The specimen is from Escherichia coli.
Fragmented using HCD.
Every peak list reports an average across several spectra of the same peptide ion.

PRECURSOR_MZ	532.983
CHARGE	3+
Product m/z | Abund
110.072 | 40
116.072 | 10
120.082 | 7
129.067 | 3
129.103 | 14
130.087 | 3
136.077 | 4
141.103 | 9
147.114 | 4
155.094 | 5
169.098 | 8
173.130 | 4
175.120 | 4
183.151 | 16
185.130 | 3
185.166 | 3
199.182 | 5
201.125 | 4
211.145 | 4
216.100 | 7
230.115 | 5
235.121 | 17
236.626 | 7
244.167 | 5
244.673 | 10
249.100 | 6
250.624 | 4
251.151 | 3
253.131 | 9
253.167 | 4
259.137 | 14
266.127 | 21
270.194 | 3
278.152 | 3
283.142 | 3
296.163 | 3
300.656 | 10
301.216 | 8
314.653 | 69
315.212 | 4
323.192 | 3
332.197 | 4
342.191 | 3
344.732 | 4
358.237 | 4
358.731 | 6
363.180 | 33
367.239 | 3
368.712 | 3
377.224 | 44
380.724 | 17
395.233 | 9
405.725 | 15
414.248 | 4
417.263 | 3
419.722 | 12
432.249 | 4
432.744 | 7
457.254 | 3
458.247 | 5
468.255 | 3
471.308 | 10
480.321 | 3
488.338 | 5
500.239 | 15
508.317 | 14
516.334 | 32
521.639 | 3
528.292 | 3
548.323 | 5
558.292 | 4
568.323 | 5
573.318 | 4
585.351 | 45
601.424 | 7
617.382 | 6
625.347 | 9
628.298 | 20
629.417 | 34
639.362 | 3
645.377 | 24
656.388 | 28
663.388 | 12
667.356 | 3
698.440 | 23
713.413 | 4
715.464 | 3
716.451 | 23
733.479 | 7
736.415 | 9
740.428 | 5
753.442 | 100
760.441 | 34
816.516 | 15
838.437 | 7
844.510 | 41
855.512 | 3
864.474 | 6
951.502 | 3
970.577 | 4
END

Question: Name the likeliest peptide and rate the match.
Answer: LRFVLSQPANARPK
Estimated confidence: firm

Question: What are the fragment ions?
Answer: 120.08 immonium F; 129.10 y1-H2O; 130.09 y1-NH3; 141.10 int PA-CO; 147.11 y1; 169.10 int PA; 173.13 int LS-CO; 201.13 int LS; 216.10 int SQ; 244.17 y2; 253.17 b2-NH3; 270.19 b2; 283.14 int PAN; 315.21 b5 2+; 342.19 int NAR; 358.73 b6 2+; 368.71 y7-NH3 2+; 377.22 y7 2+; 414.25 b7-NH3 2+; 417.26 b3; 432.74 y8-NH3 2+; 471.31 y4; 488.34 a4; 516.33 b4; 568.32 y5-NH3; 585.35 y5; 601.42 a5; 629.42 b5; 639.36 y6-NH3; 656.39 y6; 698.44 b6-H2O; 716.45 b6; 736.42 y7-NH3; 753.44 y7; 816.52 a7; 844.51 b7; 864.47 y8-NH3; 951.50 y9-NH3

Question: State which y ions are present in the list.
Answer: y1, y2, y4, y5, y6 and y7.

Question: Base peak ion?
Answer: mz=753.442; ion=y7; description=the last 7 residues (PANARPK), charge 1+

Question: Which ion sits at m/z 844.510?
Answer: The peak at m/z 844.510 comes from b7, that is, the first 7 residues (LRFVLSQ), charge 1+.

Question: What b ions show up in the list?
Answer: b2, b3, b4, b5, b6 and b7.